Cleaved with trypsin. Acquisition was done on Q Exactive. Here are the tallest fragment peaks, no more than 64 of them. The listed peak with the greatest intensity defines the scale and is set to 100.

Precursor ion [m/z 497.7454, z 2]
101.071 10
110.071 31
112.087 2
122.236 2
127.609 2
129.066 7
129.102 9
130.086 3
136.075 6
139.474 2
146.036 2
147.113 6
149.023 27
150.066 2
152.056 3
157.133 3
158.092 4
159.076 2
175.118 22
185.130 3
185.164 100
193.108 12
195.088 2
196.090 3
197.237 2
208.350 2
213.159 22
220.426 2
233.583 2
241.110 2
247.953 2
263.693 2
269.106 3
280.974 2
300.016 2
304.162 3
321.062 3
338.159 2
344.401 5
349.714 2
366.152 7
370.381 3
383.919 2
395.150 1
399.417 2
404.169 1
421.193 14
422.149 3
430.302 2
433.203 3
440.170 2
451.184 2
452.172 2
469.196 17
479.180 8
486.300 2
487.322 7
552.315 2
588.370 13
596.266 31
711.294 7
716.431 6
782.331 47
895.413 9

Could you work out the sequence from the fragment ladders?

From precursor m/z 497.7454 and charge 2+, the neutral mass comes to 993.476 Da.

In the y series, reading runs from the C-terminus and begins at water plus a proton (19.018):
y1 175.118: +156.100 = R
y2 304.162: +129.044 = E
y3 433.203: +129.041 = E
y4 596.266: +163.063 = Y
y5 711.294: +115.028 = D
y6 782.331: +71.037 = A
y7 895.413: +113.082 = L/I
How far from the last y ion to MH+? 99.07 = V

The matched sequence, VIADYEER, has a theoretical mass of 993.477 Da. Caveat: nothing in these steps tells L from I.

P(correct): 0.99
Marked peaks:
  112.09 imm R-NH3
  136.08 imm Y
  157.13 internal IA-CO
  158.09 y1-NH3
  175.12 y1
  185.13 internal IA
  185.16 a2
  213.16 b2
  304.16 y2
  433.20 y3
  596.27 y4
  711.29 y5
  782.33 y6
  895.41 y7